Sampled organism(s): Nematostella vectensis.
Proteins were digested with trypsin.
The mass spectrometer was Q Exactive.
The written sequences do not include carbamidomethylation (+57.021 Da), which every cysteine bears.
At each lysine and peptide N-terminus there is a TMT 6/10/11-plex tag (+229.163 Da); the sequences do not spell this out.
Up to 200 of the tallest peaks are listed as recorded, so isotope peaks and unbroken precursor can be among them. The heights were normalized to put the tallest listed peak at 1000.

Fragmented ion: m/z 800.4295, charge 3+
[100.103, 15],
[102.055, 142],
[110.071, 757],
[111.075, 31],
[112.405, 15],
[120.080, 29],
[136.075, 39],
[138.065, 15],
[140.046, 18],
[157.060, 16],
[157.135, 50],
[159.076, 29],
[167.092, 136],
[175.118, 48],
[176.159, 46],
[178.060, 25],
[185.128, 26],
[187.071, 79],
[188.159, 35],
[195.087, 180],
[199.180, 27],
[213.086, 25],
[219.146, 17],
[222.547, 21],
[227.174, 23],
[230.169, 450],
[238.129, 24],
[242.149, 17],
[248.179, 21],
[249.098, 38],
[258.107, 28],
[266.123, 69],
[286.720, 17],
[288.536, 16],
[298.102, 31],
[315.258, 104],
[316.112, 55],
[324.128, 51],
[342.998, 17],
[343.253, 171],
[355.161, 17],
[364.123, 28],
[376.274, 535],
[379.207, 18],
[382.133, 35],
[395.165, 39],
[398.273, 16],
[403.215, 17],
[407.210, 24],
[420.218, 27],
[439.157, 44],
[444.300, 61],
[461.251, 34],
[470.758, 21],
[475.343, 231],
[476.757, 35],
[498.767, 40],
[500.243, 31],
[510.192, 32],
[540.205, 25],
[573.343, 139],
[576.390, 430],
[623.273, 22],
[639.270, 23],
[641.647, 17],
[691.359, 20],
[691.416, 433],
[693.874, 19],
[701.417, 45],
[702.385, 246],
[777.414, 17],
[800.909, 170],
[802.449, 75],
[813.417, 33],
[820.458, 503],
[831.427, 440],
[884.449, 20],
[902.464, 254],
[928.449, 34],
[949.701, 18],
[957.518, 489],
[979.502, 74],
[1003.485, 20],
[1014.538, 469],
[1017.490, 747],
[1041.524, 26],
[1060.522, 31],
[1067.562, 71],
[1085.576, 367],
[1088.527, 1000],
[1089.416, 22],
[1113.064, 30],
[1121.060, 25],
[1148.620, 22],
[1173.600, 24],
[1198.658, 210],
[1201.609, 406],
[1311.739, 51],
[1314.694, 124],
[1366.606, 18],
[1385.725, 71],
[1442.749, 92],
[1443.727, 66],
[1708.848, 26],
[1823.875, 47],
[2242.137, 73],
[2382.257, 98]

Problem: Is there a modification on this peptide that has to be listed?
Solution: Modifications to report: none.

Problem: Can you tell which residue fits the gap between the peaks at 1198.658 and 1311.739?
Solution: Measured gap 113.081 versus residue mass 113.084: a match to leucine or isoleucine (L/I).

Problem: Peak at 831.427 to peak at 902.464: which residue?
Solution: The gap comes to 71.037. The residue that fits is alanine (A), residue mass 71.037.

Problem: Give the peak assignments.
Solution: 1088.527 = b8, 110.071 = immonium H, 1017.490 = b7, 376.274 = y1, 820.458 = y5, 957.518 = y6, 1014.538 = y7, 230.169 = intact tag, 831.427 = b5, 691.416 = y4, 576.390 = y3, 1201.609 = b9, 1085.576 = y8, 902.464 = b6, 702.385 = b4, 475.343 = y2, 1198.658 = y9, 195.087 = internal GH, 343.253 = b1, 102.055 = immonium E, 573.343 = b3, 167.092 = internal GH-CO, 1314.694 = b10, 315.258 = a1, 1442.749 = b12, 187.071 = internal AD, 802.449 = y5-H2O, 1067.562 = y8-H2O, 1385.725 = b11, 266.123 = internal AGH, 444.300 = b2, 316.112 = internal EAD, 1311.739 = y10, 324.128 = internal GHE, 157.135 = internal AI-CO, 1823.875 = b15, 439.157 = internal GHED, 498.767 = y7-H2O++, 395.165 = internal AGHE, 382.133 = internal HED, 813.417 = b5-H2O, 111.075 = immonium H isotope, 298.102 = internal EAD-H2O, 159.076 = internal AD-CO, 364.123 = internal HED-H2O, 258.107 = internal ADA, 199.180 = internal IL-CO, 1708.848 = b14, 185.128 = internal AI, 227.174 = internal IL, 884.449 = b6-H2O, 379.207 = internal LAGH, 242.149 = internal LAG

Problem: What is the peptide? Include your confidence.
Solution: ITEEEADAILAGHEDTVK [99%]

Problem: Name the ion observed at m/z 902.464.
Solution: mz=902.464; ion=b6; description=the first 6 residues (ITEEEA), charge 1+

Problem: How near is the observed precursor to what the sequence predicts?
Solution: Computed m/z 800.4284, giving +1.4 ppm error.

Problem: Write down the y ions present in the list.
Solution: y1, y2, y3, y4, y5, y6, y7, y8, y9 and y10.

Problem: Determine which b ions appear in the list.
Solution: b1, b2, b3, b4, b5, b6, b7, b8, b9, b10, b11, b12, b14 and b15.